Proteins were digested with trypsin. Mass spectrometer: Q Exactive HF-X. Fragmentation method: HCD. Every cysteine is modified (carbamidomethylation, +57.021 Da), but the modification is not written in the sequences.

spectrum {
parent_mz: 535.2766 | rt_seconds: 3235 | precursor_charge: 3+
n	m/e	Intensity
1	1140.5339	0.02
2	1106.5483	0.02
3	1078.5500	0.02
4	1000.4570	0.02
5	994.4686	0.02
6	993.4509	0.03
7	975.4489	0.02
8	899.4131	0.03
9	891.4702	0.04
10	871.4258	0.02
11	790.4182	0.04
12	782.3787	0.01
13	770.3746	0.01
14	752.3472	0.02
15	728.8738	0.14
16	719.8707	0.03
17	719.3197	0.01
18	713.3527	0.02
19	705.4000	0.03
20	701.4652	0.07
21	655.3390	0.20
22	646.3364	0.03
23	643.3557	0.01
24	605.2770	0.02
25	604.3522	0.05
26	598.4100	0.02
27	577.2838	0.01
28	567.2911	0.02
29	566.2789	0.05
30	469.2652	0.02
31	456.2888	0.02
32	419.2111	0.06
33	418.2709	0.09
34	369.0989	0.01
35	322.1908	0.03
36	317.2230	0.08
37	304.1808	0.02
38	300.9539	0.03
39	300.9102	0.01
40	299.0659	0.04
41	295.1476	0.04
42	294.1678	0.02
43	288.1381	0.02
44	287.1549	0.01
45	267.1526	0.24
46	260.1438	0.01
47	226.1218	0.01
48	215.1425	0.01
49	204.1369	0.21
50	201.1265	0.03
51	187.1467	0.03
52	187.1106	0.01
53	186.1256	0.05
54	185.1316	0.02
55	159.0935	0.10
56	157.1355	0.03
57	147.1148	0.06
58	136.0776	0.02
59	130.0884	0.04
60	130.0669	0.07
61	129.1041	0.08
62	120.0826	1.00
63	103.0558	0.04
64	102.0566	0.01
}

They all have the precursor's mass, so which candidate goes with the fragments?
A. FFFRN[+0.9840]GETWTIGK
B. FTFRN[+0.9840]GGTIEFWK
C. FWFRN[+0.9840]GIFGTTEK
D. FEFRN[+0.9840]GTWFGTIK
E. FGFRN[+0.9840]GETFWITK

A, i.e. FFFRN[+0.9840]GETWTIGK. The number of matched b and y ions is 14 for A, 2 for B, 3 for C, 4 for D and 2 for E.

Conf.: 0.98
Peak identities:
147.1148: y1
204.1369: y2
317.2230: y3
418.2709: y4
604.3522: y5
705.4000: y6
891.4702: y8
655.3390: y11^2
728.8738: y12^2
295.1476: b2
713.3527: b5
770.3746: b6
899.4131: b7
1000.4570: b8
129.1041: y1-18
130.0884: y1-17
186.1256: y2-18
187.1106: y2-17
201.1265: y4-17^2
294.1678: y5-17^2
646.3364: y11-18^2
719.8707: y12-18^2
267.1526: a2
871.4258: a7
187.1467: TI-28 internal
215.1425: TI internal
260.1438: TW-28 internal
288.1381: TW internal
304.1808: FR internal
419.2111: FRN[+0.9840] internal
566.2789: FFRN[+0.9840] internal
102.0566: imm E
120.0826: imm F
159.0935: imm W